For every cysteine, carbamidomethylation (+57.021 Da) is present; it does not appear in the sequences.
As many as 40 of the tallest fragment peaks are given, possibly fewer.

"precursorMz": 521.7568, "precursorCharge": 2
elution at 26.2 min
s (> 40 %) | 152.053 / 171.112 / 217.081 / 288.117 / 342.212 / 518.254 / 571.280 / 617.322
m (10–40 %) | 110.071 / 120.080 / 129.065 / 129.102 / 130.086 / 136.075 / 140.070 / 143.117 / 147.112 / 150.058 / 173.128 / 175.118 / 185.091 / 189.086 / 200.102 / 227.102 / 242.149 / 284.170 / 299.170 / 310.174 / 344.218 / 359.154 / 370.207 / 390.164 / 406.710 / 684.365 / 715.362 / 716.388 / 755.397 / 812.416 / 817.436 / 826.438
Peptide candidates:
1) TDAAIASEHK (probable, 90%)
Modified residues: none | Formula: C43H71N13O17 | Calculated monoisotopic mass: 1041.5091 Da | Precursor mass error: -9.6 ppm | Explained intensity: 33% | Bonds covered: 6 of 9 | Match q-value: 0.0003 | Protein match: Protein disulfide-isomerase (LOC116295368, A0A6P8I2E5) | Location: 184-193 | Specificity: one end was not made by the enzyme | Residues the ladder does not order: T1-D2, A6-E8
Peak assignments: 147.112 -> y(1), 284.170 -> y(2), 571.280 -> y(5), 684.365 -> y(6), 755.397 -> y(7), 826.438 -> y(8), 217.081 -> b(2), 288.117 -> b(3), 359.154 -> b(4), 129.102 -> y(1)-H2O, 130.086 -> y(1)-NH3, 189.086 -> a(2), 110.071 -> imm H

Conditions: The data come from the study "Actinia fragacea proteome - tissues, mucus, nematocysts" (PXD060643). This sample is of Actinia fragacea origin. Experimental condition: extract: SDT buffer protein extract, trypsin digest. Cleaved with trypsin. Spectra from Q Exactive HF, fragmentation method HCD.